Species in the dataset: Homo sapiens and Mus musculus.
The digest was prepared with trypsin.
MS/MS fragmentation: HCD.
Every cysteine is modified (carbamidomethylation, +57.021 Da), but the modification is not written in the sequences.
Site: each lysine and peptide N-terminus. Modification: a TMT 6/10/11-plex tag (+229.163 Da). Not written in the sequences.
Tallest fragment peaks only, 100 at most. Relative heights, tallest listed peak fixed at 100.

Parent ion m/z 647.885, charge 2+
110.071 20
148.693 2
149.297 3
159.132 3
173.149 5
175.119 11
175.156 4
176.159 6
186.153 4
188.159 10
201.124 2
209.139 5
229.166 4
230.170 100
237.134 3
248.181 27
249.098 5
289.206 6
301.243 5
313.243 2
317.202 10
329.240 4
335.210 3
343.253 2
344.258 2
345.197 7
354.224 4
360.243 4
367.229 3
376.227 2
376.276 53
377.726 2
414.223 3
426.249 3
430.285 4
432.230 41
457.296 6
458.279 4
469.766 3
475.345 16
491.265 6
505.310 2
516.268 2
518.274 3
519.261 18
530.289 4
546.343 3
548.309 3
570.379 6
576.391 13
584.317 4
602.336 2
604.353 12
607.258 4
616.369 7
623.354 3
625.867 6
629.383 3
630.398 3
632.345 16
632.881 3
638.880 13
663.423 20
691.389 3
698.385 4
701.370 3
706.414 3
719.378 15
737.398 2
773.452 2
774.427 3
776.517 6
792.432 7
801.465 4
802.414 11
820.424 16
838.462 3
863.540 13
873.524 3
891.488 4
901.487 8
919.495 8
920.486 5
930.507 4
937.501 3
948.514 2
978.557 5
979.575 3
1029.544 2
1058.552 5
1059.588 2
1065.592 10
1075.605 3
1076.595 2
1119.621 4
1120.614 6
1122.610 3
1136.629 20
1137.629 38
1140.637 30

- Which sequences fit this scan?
  #1 SDSLSTVK (confidence 0.99)

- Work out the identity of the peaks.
  whole tag = 230.170 | a1+ = 289.206 | b1+ = 317.202 | y1+ = 376.276 | b2-H2O+ = 414.223 | b2+ = 432.230 | y2+ = 475.345 | a3+ = 491.265 | b3+ = 519.261 | y3+ = 576.391 | a4+ = 604.353 | b4+ = 632.345 | precursor-H2O++ = 638.880 | y4+ = 663.423 | b5-H2O+ = 701.370 | b5+ = 719.378 | a6+ = 792.432 | b6-H2O+ = 802.414 | b6+ = 820.424 | y6+ = 863.540 | b7-H2O+ = 901.487 | b7+ = 919.495

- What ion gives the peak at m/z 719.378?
  Peak at m/z 719.378, assigned b5+: the first 5 residues (SDSLS), charge 1+.

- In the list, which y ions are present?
  y1, y2, y3, y4 and y6.